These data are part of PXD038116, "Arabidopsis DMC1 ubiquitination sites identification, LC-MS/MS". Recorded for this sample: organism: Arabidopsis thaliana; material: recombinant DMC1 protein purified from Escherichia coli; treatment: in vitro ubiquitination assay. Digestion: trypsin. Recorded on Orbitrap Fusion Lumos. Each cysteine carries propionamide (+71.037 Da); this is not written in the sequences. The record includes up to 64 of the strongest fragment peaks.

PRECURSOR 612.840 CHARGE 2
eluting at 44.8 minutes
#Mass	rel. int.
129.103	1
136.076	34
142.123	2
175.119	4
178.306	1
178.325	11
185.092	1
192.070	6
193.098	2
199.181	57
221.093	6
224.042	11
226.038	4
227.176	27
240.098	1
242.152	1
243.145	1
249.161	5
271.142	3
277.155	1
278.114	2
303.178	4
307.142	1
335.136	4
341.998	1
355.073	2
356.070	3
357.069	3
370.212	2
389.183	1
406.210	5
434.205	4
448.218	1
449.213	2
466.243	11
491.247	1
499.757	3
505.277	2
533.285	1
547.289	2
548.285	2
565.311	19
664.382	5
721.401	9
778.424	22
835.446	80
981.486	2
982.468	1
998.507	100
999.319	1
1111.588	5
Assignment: LLYGGGVVYGAR
Match confidence: high
Modifications: none
Calculated monoisotopic mass: 1223.6663 Da
Cleavages seen: 10 of 11
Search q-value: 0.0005
Labelled peaks: 136.076: immonium Y, 175.119: y1, 193.098: int YG-28, 199.181: a2, 221.093: int YG, 227.176: b2, 249.161: int LY-28, 271.142: int GGGV, 277.155: int LY, 278.114: int YGG, 303.178: y3, 335.136: int YGGG, 449.213: y4-17, 466.243: y4, 491.247: y10-17(2+), 499.757: y10(2+), 548.285: y5-17, 565.311: y5, 664.382: y6, 721.401: y7, 778.424: y8, 835.446: y9, 981.486: y10-17, 998.507: y10, 1111.588: y11